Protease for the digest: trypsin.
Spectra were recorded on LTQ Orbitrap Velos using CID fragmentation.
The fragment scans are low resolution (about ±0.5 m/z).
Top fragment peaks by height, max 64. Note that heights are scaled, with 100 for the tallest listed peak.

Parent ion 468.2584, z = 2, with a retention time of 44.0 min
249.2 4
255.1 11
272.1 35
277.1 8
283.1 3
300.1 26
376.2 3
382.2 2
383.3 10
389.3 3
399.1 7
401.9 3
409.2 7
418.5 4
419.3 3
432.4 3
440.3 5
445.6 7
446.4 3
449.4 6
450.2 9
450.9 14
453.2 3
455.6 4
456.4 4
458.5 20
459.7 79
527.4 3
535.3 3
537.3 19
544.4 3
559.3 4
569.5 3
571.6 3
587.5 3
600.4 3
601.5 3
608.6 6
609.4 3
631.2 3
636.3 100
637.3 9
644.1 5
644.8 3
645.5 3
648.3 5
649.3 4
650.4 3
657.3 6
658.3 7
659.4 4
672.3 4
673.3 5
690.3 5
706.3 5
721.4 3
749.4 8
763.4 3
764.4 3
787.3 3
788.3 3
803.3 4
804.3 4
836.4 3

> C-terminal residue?
Arginine, R.

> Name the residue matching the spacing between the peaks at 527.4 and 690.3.
Between the peaks lies a gap of 162.9, matching tyrosine (Y), for which the residue mass is 163.1.

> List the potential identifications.
WIVQYAR
Confidence: very strong, 99%

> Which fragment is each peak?
272.1	a2
300.1	b2
409.2	y3
459.7	precursor-H2O++
527.4	b4
537.3	y4
636.3	y5
637.3	y5 isotope
672.3	b5-H2O
673.3	b5-NH3
690.3	b5
749.4	y6

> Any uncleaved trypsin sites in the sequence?
No.